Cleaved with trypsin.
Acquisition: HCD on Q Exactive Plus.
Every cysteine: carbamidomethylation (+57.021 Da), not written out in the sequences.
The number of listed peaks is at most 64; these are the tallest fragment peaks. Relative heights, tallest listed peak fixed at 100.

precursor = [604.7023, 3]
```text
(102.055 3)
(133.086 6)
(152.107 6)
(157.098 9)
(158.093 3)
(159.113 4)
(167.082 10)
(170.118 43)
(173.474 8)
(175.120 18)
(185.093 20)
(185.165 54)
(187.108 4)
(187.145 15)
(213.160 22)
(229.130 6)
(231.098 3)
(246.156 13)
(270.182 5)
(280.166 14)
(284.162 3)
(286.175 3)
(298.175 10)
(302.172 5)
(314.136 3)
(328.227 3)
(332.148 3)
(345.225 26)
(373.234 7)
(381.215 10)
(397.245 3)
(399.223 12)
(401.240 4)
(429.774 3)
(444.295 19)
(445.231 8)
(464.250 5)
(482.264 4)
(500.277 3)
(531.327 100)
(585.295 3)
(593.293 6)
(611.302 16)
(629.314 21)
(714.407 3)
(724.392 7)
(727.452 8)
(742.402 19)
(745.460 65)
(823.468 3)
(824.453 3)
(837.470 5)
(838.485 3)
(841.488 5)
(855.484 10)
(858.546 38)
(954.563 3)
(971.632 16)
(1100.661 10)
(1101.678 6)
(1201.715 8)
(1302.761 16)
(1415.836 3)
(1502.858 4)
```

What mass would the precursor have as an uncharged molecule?
1811.085 Da, found by subtracting 1.00728 from the m/z and multiplying the difference by 3.

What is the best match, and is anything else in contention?
- VLPSITTEILK(hib)SVVAR (0.90)

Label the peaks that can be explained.
531.33 -> y5+, 745.46 -> y6+, 185.17 -> a2+, 858.55 -> y7+, 345.23 -> y3+, 213.16 -> b2+, 629.31 -> internal-PSITTE, 185.09 -> internal-PS, 444.30 -> y4+, 175.12 -> y1+, 971.63 -> y8+, 1302.76 -> y11+, 280.17 -> internal-LPS-H2O, 246.16 -> y2+, 399.22 -> internal-PSIT, 167.08 -> internal-PS-H2O, 1100.66 -> y9+, 298.18 -> internal-LPS, 157.10 -> internal-PS-CO, 1201.72 -> y10+, 727.45 -> y6-H2O+, 445.23 -> internal-ITTE, 373.23 -> y6++, 229.13 -> y2-NH3+, 302.17 -> internal-K(hib)S, 270.18 -> internal-VVA, 187.11 -> internal-SV, 159.11 -> internal-SV-CO, 1502.86 -> y13+, 401.24 -> internal-K(hib)SV, 1415.84 -> y12+, 284.16 -> internal-K(hib)S-H2O, 332.15 -> internal-TTE, 102.06 -> imm(E), 429.77 -> y7++, 954.56 -> b9+, 231.10 -> internal-TE, 397.25 -> b4+, 314.14 -> internal-TTE-H2O, 286.18 -> internal-SVV, 158.09 -> y1-NH3+, 823.47 -> b8-H2O+